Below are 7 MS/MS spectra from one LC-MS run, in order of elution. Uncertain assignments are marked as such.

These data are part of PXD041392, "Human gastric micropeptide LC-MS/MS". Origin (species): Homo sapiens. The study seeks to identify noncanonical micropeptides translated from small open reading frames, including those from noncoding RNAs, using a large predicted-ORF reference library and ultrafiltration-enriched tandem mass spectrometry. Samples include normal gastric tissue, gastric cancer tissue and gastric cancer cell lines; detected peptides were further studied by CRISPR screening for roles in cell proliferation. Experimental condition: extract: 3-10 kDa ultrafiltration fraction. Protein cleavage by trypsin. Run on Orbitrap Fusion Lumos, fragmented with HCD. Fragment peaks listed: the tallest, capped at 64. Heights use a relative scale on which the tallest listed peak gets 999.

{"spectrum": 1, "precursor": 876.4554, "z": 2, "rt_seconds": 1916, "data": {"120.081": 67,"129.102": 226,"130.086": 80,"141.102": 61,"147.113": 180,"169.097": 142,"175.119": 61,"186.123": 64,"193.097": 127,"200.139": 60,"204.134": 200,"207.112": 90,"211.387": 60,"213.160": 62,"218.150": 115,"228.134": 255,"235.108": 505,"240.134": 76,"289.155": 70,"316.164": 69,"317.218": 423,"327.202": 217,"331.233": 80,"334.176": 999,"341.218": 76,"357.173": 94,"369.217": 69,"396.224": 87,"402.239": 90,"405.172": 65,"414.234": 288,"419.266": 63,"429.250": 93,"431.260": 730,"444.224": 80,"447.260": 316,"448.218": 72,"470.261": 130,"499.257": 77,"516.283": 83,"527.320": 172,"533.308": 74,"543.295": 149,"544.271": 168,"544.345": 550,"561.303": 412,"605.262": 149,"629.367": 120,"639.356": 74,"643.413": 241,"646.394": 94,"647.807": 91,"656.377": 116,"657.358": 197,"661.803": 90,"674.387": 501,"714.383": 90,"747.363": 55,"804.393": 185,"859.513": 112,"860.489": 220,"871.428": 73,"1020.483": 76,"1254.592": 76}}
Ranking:
1) LGETYKDHENIVIAK with a sodium ion in place of a proton (+21.982 Da) (unlocalised) (40%)
2) something unlisted (60%)
Peak annotations: y1 = 147.113; y2 = 218.150; y3 = 331.233; b10++ = 605.262; b11++ = 661.803; y1-H2O = 129.102; y1-NH3 = 130.086; y2-H2O = 200.139; b4-H2O = 405.172

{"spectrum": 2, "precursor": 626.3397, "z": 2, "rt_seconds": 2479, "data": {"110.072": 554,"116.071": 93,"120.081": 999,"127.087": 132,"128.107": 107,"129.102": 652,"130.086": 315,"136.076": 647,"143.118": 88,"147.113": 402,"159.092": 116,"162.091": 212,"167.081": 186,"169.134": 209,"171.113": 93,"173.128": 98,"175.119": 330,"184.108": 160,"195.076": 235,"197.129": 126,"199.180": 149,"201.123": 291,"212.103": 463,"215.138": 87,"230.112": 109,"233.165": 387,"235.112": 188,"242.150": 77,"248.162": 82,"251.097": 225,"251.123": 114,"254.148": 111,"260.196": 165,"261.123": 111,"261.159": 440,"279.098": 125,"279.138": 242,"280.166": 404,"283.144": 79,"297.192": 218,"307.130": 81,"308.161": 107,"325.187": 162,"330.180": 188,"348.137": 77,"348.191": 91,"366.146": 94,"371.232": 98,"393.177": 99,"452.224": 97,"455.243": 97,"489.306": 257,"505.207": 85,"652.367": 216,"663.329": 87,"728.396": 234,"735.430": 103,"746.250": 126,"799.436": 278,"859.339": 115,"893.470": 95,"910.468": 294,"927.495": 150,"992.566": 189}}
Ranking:
1) (+26.02)-QGIQFYTQLK (85%)
2) something unlisted (15%)
PTMs: an acetaldehyde adduct on the N-terminus
Share of listed intensity explained: 49%
Peak annotations: y1 = 147.113; y2 = 260.196; y4 = 489.306; y5 = 652.367; y6 = 799.436; y7 = 927.495; b2 = 212.103; b3 = 325.187; y1-H2O = 129.102; y1-NH3 = 130.086; y3-NH3 = 371.232; y7-NH3 = 910.468; y7-H2O++ = 455.243; b2-NH3 = 195.076; b3-NH3 = 308.161; a1 = 127.087; a2 = 184.108; a3 = 297.192; internal GI-CO = 143.118; internal GI = 171.113; internal TQ = 230.112; internal IQ = 242.150; internal YTQ = 393.177; immonium F = 120.081; immonium Y = 136.076

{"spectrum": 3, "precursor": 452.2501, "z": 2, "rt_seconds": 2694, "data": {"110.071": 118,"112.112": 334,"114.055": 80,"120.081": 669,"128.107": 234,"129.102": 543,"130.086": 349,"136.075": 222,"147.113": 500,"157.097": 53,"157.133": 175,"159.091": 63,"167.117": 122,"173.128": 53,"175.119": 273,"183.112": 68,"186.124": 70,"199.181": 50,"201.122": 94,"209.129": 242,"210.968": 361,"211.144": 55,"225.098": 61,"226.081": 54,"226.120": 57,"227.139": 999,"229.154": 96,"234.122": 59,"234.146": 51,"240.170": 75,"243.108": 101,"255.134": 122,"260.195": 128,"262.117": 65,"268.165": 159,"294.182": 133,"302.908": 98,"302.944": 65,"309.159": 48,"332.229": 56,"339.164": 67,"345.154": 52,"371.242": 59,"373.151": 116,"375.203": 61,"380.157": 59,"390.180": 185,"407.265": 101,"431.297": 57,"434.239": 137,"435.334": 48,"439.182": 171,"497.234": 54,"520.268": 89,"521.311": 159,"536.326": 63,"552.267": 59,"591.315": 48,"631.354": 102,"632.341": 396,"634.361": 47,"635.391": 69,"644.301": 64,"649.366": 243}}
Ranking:
1) (+26.02)-DLQNFLK (85%)
2) something unlisted (15%)
PTMs: an acetaldehyde adduct on the N-terminus
Share of listed intensity explained: 48%
Peak annotations: y1 = 147.113; y2 = 260.195; y3 = 407.265; y4 = 521.311; y5 = 649.366; b2 = 255.134; b4 = 497.234; b5 = 644.301; y1-H2O = 129.102; y1-NH3 = 130.086; y5-NH3 = 632.341; a1 = 114.055; a2 = 227.139; internal NFL = 375.203; internal QNF = 390.180; immonium F = 120.081

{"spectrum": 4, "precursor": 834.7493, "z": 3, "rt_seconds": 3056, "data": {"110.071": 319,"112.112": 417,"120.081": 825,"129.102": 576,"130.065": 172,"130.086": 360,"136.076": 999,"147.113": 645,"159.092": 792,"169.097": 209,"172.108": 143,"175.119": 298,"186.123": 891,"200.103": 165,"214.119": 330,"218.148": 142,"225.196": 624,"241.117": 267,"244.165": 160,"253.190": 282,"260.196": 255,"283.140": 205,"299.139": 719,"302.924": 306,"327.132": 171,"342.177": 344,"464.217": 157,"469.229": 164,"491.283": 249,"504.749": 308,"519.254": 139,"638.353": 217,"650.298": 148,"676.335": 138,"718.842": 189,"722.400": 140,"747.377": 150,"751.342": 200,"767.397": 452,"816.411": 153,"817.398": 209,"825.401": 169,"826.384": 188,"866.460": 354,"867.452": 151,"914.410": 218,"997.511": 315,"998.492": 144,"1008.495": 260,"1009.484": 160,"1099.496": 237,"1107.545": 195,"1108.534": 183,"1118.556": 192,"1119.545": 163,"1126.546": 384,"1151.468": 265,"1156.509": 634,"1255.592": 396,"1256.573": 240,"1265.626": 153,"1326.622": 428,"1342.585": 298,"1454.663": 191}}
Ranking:
1) (+27.99)-ILNNGHAFNVEFDDSQDKAVLK (30%)
2) something unlisted (70%)
Peak annotations: y1 = 147.113; y2 = 260.196; y10 = 1118.556; y11 = 1265.626; y13++ = 747.377; b9 = 1009.484; b10 = 1108.534; y1-H2O = 129.102; y1-NH3 = 130.086; immonium H = 110.071; immonium F = 120.081

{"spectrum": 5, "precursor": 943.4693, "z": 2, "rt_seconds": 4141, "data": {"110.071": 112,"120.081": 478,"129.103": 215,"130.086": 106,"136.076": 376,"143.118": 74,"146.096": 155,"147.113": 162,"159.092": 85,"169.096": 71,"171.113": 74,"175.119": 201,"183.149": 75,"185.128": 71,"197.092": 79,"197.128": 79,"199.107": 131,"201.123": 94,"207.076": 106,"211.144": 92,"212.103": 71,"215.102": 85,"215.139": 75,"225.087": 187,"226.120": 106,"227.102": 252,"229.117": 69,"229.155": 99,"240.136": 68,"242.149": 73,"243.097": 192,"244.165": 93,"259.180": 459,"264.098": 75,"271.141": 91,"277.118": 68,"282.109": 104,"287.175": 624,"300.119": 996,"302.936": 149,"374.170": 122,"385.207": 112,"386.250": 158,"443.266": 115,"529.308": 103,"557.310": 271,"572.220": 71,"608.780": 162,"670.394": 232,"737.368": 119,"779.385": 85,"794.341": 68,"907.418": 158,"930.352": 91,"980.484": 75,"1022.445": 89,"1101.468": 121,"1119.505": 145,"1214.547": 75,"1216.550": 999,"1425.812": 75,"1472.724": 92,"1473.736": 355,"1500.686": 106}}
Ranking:
1) (+26.02)-LFVGNLPPDITEEEMR (90%)
PTMs: an acetaldehyde adduct on the N-terminus
Share of listed intensity explained: 43%
Peak annotations: y1 = 175.119; y6 = 794.341; y7 = 907.418; y8 = 1022.445; y9 = 1119.505; y10 = 1216.550; y10++ = 608.780; y13 = 1500.686; b2 = 287.175; b4 = 443.266; b5 = 557.310; b6 = 670.394; a2 = 259.180; internal LP-CO = 183.149; internal IT-H2O = 197.128; internal DI-CO = 201.123; internal LP = 211.144; internal IT = 215.139; internal DI = 229.117; internal VGN = 271.141; immonium F = 120.081

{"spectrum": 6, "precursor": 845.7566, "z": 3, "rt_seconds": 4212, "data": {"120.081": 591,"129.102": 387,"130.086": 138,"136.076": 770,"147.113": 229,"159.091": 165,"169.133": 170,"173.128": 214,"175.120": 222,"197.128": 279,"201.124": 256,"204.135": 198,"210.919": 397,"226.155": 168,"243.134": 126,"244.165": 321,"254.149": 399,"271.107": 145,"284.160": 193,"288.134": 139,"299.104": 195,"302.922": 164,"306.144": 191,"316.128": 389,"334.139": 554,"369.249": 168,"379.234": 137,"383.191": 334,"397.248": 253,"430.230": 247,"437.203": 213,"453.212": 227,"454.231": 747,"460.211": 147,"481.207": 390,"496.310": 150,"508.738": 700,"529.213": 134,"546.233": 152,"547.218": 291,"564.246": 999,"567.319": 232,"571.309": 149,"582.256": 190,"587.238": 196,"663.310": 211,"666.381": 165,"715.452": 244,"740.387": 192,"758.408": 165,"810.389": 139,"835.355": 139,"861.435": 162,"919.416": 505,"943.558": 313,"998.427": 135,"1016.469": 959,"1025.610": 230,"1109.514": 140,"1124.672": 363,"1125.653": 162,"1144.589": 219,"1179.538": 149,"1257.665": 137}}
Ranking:
1) (+26.02)-LGSLVDEFKELVYPPDYNPEGK (90%)
PTMs: an acetaldehyde adduct on the N-terminus
Share of listed intensity explained: 39%
Peak annotations: y1 = 147.113; y2 = 204.135; y4 = 430.230; y8 = 919.416; y8++ = 460.211; y9 = 1016.469; y9++ = 508.738; y10 = 1179.538; b2 = 197.128; b3 = 284.160; b4 = 397.248; b5 = 496.310; b7 = 740.387; b10 = 1144.589; b11 = 1257.665; y1-H2O = 129.102; y1-NH3 = 130.086; b4-H2O = 379.234; a2 = 169.133; a4 = 369.249; immonium F = 120.081; immonium Y = 136.076

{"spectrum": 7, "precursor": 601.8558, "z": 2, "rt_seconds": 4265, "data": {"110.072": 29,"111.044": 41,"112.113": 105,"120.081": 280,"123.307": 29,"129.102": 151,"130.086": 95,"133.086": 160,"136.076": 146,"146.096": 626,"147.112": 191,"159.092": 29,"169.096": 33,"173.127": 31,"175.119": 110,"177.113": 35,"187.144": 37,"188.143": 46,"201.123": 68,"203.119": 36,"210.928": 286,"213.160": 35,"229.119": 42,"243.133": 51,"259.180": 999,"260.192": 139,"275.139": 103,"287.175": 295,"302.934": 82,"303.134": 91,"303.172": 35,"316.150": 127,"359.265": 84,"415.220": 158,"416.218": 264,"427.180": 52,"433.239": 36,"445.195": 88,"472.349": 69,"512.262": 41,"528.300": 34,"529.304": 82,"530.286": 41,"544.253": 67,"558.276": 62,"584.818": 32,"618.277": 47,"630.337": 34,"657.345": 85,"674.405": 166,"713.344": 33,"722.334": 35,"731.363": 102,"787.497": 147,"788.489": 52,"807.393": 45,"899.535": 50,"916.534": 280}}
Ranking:
1) (+26.02)-LFEISDIVIK (85%)
2) something unlisted (15%)
PTMs: an acetaldehyde adduct on the N-terminus
Share of listed intensity explained: 58%
Peak annotations: y1 = 147.112; y3 = 359.265; y4 = 472.349; y6 = 674.405; y7 = 787.497; y8 = 916.534; b2 = 287.175; b3 = 416.218; b4 = 529.304; b6 = 731.363; y1-H2O = 129.102; y1-NH3 = 130.086; b6-H2O = 713.344; a1 = 112.113; a2 = 259.180; internal IS-CO = 173.127; internal IS = 201.123; internal IV = 213.160; internal DI = 229.119; internal EI = 243.133; internal ISD = 316.150; internal SDIV = 415.220; internal EISD = 445.195; immonium F = 120.081